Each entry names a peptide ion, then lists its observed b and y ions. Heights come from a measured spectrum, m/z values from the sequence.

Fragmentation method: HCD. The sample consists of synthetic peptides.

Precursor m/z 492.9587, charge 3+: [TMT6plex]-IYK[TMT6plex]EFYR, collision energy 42
175.119: 10000 (y1)
338.182: 900 (y2)
343.254: 3101 (b1)
432.291: 2800 (b3++)
485.251: 2100 (y3)
496.813: 5698 (b4++)
506.318: 900 (b2)
567.811: 1300 (y6++)
570.347: 1200 (b5++)
614.293: 500 (y4)
1134.615: 100 (y6)

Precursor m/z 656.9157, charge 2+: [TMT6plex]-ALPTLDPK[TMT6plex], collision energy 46
301.207: 10000 (b1)
376.276: 2000 (y1)
414.291: 2900 (b2)
473.328: 9600 (y2)
511.344: 100 (b3)
588.355: 200 (y3)
612.392: 500 (b4)
840.503: 300 (b6)
899.540: 100 (y6)

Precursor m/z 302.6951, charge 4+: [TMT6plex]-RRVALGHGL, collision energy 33
132.102: 6499 (y1)
181.462: 1600 (b2+++)
189.123: 2300 (y2)
193.639: 300 (b1++)
214.485: 400 (b3+++)
238.164: 1700 (b4+++)
271.690: 1400 (b2++)
275.859: 600 (b5+++)
294.866: 3701 (b6+++)
321.224: 900 (b3++)
340.552: 200 (b7+++)
356.743: 2500 (b4++)
383.204: 600 (y4)
386.271: 600 (b1)
413.285: 4800 (b5++)
441.795: 10000 (b6++)

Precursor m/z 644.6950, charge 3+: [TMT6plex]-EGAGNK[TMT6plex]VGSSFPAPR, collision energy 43
175.119: 10000 (y1)
272.172: 3779 (y2)
343.209: 854 (y3)
359.213: 4268 (b1)
416.234: 2561 (b2)
440.262: 3779 (y4)
487.271: 1830 (b3)
508.300: 2805 (b6++)
544.293: 1830 (b4)
557.835: 610 (b7++)
586.345: 975 (b8++)
587.330: 1342 (y5)
629.861: 1342 (b9++)
658.336: 2439 (b5)
673.377: 1464 (b10++)
674.362: 1097 (y6)
761.394: 975 (y7)
818.416: 1951 (y8)
917.484: 1097 (y9)

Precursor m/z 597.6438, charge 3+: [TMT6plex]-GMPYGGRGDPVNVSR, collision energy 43
175.119: 5400 (y1)
262.151: 1100 (y2)
287.192: 3000 (b1)
336.195: 300 (y6++)
361.219: 700 (y3)
418.232: 7798 (b2)
474.750: 700 (b7++)
475.262: 1600 (y4)
503.261: 400 (b8++)
515.285: 500 (b3)
557.292: 200 (y11++)
560.774: 8701 (b9++)
574.331: 600 (y5)
609.300: 1100 (b10++)
658.835: 700 (b11++)
671.383: 10000 (y6)
678.348: 1200 (b4)
715.856: 1500 (b12++)
735.370: 600 (b5)
765.390: 100 (b13++)
786.410: 200 (y7)
792.391: 500 (b6)
808.906: 200 (b14++)
843.432: 500 (y8)

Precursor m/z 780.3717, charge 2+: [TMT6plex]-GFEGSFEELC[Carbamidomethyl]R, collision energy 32
175.119: 6602 (y1)
287.192: 3000 (b1)
335.150: 1300 (y2)
434.260: 2200 (b2)
448.234: 4900 (y3)
563.303: 4900 (b3)
577.276: 4900 (y4)
620.324: 1500 (b4)
706.319: 500 (y5)
707.356: 4500 (b5)
853.387: 800 (y6)
854.425: 3899 (b6)
940.419: 1100 (y7)
983.467: 6699 (b7)
997.441: 5898 (y8)
1112.510: 10000 (b8)
1126.483: 2500 (y9)
1225.594: 3601 (b9)
1273.552: 2000 (y10)

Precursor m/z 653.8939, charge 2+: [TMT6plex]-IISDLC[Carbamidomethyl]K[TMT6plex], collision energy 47
343.254: 10000 (b1)
376.276: 2900 (y1)
456.338: 2100 (b2)
536.306: 2000 (y2)
543.370: 800 (b3)
649.390: 1600 (y3)
658.397: 4199 (b4)
764.417: 400 (y4)
771.481: 400 (b5)
851.449: 800 (y5)
964.534: 400 (y6)

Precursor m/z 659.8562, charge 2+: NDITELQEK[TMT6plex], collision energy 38
230.077: 7715 (b2)
343.161: 3857 (b3)
376.276: 10000 (y1)
444.209: 714 (b4)
505.318: 5288 (y2)
545.321: 571 (y7++)
573.251: 428 (b5)
633.377: 5000 (y3)
746.461: 3857 (y4)
875.504: 1857 (y5)
976.551: 3142 (y6)

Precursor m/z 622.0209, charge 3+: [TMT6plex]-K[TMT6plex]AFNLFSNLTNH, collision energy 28
156.077: 10000 (y1)
270.120: 3401 (y2)
294.218: 300 (b1++)
329.736: 300 (b2++)
371.167: 1200 (y3)
403.270: 700 (b3++)
460.292: 1100 (b4++)
484.251: 400 (y4)
516.834: 2000 (b5++)
587.428: 200 (b1)
590.368: 2200 (b6++)
598.294: 100 (y5)
633.884: 1700 (b7++)
685.326: 400 (y6)
690.906: 4900 (b8++)
747.448: 3501 (b9++)
797.971: 3501 (b10++)
832.395: 200 (y7)
854.993: 3301 (b11++)
1179.729: 200 (b6)

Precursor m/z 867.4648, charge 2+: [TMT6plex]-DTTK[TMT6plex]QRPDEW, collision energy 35
345.197: 1700 (b1)
446.245: 300 (b2)
516.808: 200 (b5++)
546.219: 300 (y4)
547.292: 200 (b3)
594.322: 200 (y7++)
594.859: 2100 (b6++)
643.385: 200 (b7++)
644.846: 200 (y8++)
695.370: 3999 (y9++)
700.899: 10000 (b8++)
702.321: 300 (y5)
765.420: 1801 (b9++)
830.379: 200 (y6)
904.550: 200 (b4)
1032.609: 200 (b5)
1187.637: 200 (y7)
1288.685: 200 (y8)
1389.732: 700 (y9)

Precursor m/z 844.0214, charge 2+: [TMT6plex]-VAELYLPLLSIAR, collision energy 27
175.119: 2000 (y1)
246.156: 400 (y2)
329.239: 8101 (b1)
400.276: 3601 (b2)
446.272: 700 (y4)
529.318: 7202 (b3)
642.402: 3999 (b4)
769.493: 7598 (y7)
805.466: 5298 (b5)
882.577: 3999 (y8)
918.550: 10000 (b6)
1045.641: 5298 (y9)
1128.687: 700 (b8)
1158.724: 4800 (y10)
1241.771: 700 (b9)
1287.767: 2700 (y11)
1358.804: 7598 (y12)
1512.924: 1100 (b12)